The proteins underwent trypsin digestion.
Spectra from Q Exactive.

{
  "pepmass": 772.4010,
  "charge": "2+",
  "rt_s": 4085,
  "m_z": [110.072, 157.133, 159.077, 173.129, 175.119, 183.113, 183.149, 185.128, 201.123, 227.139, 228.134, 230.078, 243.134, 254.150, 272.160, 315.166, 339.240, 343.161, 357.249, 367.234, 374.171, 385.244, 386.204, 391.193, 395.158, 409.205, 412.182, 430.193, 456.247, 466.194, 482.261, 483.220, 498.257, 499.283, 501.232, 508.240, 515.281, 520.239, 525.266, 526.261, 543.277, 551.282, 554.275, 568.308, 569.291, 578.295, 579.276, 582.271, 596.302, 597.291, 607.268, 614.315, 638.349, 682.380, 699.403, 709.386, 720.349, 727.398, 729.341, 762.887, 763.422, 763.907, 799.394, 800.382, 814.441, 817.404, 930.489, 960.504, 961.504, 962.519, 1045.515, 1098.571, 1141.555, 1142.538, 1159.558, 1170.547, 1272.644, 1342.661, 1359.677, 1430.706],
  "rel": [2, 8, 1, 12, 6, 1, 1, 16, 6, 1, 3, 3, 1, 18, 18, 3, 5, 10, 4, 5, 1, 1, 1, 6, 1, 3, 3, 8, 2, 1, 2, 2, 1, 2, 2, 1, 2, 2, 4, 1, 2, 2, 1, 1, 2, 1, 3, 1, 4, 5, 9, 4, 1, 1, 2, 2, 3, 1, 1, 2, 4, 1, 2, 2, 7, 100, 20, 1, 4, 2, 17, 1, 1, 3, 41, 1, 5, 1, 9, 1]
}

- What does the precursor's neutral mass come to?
  The calculation (m/z − 1.00728) × 2 returns 1542.787 Da.

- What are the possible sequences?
  * LASINDLPISESER (confident, 99%)

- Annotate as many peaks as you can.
  157.133 → a2
159.077 → internal AS
173.129 → internal SI-CO
175.119 → y1
183.113 → internal SI-H2O
185.128 → b2
201.123 → internal SI
228.134 → internal IN
230.078 → internal ND
254.150 → b3-H2O
272.160 → b3
315.166 → internal SIN
343.161 → internal IND
357.249 → a4
367.234 → b4-H2O
374.171 → y3-NH3
385.244 → b4
386.204 → internal ASIN
391.193 → y3
409.205 → y7 2+
430.193 → internal SIND
456.247 → internal INDL
482.261 → b5-NH3
499.283 → b5
520.239 → y4
596.302 → b6-H2O
597.291 → b6-NH3
607.268 → y5
614.315 → b6
699.403 → a7
709.386 → b7-H2O
720.349 → y6
727.398 → b7
799.394 → y7-H2O
800.382 → y7-NH3
817.404 → y7
930.489 → y8
1045.515 → y9
1141.555 → y10-H2O
1142.538 → y10-NH3
1159.558 → y10
1272.644 → y11
1359.677 → y12
1430.706 → y13

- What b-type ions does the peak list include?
  b2, b3, b4, b5, b6 and b7.

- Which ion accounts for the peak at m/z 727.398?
  The m/z 727.398 peak is b7, meaning the first 7 residues (LASINDL), charge 1+.